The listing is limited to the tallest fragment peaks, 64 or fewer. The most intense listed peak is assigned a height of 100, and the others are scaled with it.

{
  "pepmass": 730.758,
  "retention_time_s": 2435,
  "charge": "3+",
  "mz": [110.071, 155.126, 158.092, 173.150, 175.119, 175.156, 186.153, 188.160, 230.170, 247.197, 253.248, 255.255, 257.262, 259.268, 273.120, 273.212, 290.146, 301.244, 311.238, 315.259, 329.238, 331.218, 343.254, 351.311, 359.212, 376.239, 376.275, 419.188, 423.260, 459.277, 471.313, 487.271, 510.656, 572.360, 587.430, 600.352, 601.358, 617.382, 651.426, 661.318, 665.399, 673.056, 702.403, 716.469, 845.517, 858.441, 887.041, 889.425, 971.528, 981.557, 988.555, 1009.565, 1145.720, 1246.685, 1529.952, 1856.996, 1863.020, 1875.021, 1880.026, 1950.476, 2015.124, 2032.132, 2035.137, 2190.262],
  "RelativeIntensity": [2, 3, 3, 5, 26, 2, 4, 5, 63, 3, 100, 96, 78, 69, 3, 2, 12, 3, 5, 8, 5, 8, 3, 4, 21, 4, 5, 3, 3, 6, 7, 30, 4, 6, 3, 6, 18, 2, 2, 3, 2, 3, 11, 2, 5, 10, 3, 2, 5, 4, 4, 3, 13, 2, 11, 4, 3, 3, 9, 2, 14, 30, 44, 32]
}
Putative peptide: [+229.1629]-K[+229.1629]EEVK[+229.1629]VEIEEDR - 0.90
Calculated monoisotopic mass: 2189.2512 Da
Matched intensity: 20%
Bond coverage: 9 of 11
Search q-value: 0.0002
Measured neutral mass: 2189.252 Da
Order taken from the database: V6-E7, I8-E9
Fragment assignments: cleaved tag (230.170), parent (2190.262), y1 (175.119), y2 (290.146), b7 (1529.952), b3 (845.517), y3 (419.188), y1-NH3 (158.092), y5 (661.318), b1 (587.430), y2-NH3 (273.120), b3²⁺ (423.260), y7 (889.425), b2 (716.469), y8 (1246.685), b5²⁺ (651.426)

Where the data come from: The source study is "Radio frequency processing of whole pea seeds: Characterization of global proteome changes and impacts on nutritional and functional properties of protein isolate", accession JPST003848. Sample source (organism): Lathyrus oleraceus subsp. oleraceus. Sample details: material: seed protein isolate. Digestion: trypsin. The instrument used was Q Exactive.